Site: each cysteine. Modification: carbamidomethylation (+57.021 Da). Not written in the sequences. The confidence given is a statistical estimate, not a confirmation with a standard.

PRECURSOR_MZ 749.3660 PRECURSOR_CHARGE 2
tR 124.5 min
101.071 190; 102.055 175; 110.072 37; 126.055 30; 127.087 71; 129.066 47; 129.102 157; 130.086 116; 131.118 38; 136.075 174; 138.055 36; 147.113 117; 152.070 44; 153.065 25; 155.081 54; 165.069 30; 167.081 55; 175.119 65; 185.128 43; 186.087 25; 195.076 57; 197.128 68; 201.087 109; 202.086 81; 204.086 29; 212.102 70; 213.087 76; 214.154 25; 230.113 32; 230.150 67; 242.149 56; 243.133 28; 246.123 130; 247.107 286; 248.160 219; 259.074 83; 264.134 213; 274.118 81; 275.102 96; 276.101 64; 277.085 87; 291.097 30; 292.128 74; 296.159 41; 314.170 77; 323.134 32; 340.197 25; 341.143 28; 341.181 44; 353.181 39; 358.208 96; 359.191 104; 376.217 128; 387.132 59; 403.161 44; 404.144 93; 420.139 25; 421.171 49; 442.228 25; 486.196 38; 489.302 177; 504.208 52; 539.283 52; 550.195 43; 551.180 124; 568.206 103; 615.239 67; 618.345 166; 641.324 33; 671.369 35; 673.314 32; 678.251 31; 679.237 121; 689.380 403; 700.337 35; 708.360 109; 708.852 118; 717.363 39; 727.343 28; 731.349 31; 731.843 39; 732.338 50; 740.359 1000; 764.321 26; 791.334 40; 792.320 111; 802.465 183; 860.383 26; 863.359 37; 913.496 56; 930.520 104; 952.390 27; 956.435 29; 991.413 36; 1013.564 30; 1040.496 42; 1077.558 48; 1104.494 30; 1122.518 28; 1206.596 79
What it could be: {"QYEM(ox)QIAELQTK": 0.99}
Molecular formula: C64H104N16O23S
Mass error: -0.4 ppm
Bond coverage: 10 of 11
Stretches of unproven order: Q1-Y2
Explained peaks: 147.113 [y1] | 248.160 [y2] | 376.217 [y3] | 489.302 [y4] | 618.345 [y5] | 689.380 [y6] | 802.465 [y7] | 930.520 [y8] | 1077.558 [y9] | 539.283 [y9^2] | 1206.596 [y10] | 292.128 [b2] | 421.171 [b3] | 568.206 [b4] | 1122.518 [b9] | 129.102 [y1-H2O] | 130.086 [y1-NH3] | 230.150 [y2-H2O] | 358.208 [y3-H2O] | 359.191 [y3-NH3] | 671.369 [y6-H2O] | 913.496 [y8-NH3] | 1013.564 [y9-CH4SO] | 274.118 [b2-H2O] | 275.102 [b2-NH3] | 403.161 [b3-H2O] | 404.144 [b3-NH3] | 504.208 [b4-CH4SO] | 550.195 [b4-H2O] | 551.180 [b4-NH3] | 678.251 [b5-H2O] | 679.237 [b5-NH3] | 791.334 [b6-H2O] | 792.320 [b6-NH3] | 863.359 [b7-NH3] | 991.413 [b8-H2O] | 1104.494 [b9-H2O] | 101.071 [a1] | 264.134 [a2] | 717.363 [precursor-CH4SO^2] | 740.359 [precursor-H2O^2] | 185.128 [internal-IA] | 201.087 [internal-AE] | 212.102 [internal-QT-H2O] | 214.154 [internal-QI-CO] | 230.113 [internal-QT] | 242.149 [internal-QI] | 243.133 [internal-EL] | 259.074 [internal-EM(ox)-H2O] | 276.101 [internal-M(ox)Q] | 277.085 [internal-EM(ox)] | 296.159 [internal-IAE-H2O] | 314.170 [internal-IAE] | 442.228 [internal-QIAE] | 102.055 [imm E] | 136.075 [imm Y]

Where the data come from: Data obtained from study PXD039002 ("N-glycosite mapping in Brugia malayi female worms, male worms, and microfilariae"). Sample organism: Brugia malayi. Recorded for this sample: material: whole worms; time: adult male; treatment: PNGase F deglycosylation in 18O water; extract: total tryptic peptides (no enrichment). Proteins were subjected to digestion with trypsin. Note that the instrument was Q Exactive.